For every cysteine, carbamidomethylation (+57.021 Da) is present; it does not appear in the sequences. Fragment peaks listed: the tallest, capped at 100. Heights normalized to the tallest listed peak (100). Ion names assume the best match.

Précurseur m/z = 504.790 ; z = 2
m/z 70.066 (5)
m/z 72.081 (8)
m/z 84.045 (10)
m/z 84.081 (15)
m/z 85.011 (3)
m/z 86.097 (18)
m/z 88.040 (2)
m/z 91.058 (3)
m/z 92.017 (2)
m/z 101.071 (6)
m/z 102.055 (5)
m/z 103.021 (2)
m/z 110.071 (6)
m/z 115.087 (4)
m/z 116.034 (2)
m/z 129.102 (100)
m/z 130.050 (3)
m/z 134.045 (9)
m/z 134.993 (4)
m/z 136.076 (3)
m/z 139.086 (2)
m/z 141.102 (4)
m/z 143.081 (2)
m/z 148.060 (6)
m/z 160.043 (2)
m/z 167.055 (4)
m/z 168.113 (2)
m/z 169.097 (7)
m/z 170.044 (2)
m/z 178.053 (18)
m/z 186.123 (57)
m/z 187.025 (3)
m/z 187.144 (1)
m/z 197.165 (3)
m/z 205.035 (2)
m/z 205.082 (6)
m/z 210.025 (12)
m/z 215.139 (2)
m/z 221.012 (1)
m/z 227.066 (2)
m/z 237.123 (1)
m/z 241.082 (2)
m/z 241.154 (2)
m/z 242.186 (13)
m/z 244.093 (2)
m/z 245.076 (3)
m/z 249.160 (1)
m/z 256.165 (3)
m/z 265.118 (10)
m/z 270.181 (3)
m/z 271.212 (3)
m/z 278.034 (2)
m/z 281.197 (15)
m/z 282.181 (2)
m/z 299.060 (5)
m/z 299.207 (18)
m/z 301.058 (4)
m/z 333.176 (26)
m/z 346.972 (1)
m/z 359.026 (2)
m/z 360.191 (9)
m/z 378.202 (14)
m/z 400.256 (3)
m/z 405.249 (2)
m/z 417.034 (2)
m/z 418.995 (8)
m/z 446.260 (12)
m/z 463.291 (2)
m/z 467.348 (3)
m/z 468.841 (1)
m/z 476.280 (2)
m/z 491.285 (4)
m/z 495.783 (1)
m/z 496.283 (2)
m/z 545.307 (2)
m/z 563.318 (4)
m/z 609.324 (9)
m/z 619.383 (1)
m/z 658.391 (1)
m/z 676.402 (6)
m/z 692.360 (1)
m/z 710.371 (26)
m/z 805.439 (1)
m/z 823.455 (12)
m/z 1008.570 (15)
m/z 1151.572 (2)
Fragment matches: [(148.060, "y1"), (205.082, "y2"), (333.176, "y3"), (446.260, "y4"), (609.324, "y5"), (710.371, "y6"), (823.455, "y7"), (476.280, "y8^2"), (186.123, "b2"), (299.207, "b3"), (400.256, "b4"), (563.318, "b5"), (676.402, "b6"), (130.050, "y1-H2O"), (692.360, "y6-H2O"), (805.439, "y7-H2O"), (168.113, "b2-H2O"), (169.097, "b2-NH3"), (281.197, "b3-H2O"), (282.181, "b3-NH3"), (545.307, "b5-H2O"), (658.391, "b6-H2O"), (271.212, "a3"), (495.783, "prec-H2O^2"), (1008.570, "prec"), (187.144, "int. IT-CO"), (215.139, "int. IT"), (237.123, "int. TY-CO"), (242.186, "int. KI"), (265.118, "int. TY"), (360.191, "int. ITY-H2O"), (378.202, "int. ITY"), (405.249, "int. YLK"), (491.285, "int. ITYL"), (84.045, "Imm-E-H2O"), (84.081, "Imm-K-NH3"), (86.097, "Imm-L/I"), (102.055, "Imm-E"), (136.076, "Imm-Y"), (496.283, "prec-H2O^2 13C")]
Best candidate: GKITYLKGE
Certainty: 99%
Chemical formula: C46H77N11O14
Monoisotopic mass: 1007.5651 Da
Bond coverage: 8 of 8
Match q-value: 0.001
From protein: Glutamyl endopeptidase (sspA, P0C1U8)
Position in protein: 216-224
Organism: Staphylococcus aureus

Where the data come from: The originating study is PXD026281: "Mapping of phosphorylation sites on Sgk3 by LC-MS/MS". Source species: Homo sapiens. Sample conditions: strain: Sf9 insect cells (expression host); material: purified recombinant Sgk3 protein; extract: GluC digest. Proteins were cut into peptides with Glu-C. Recorded on Q Exactive. Multiply charged fragments may be listed at their singly charged m/z, since the data were charge-deconvoluted.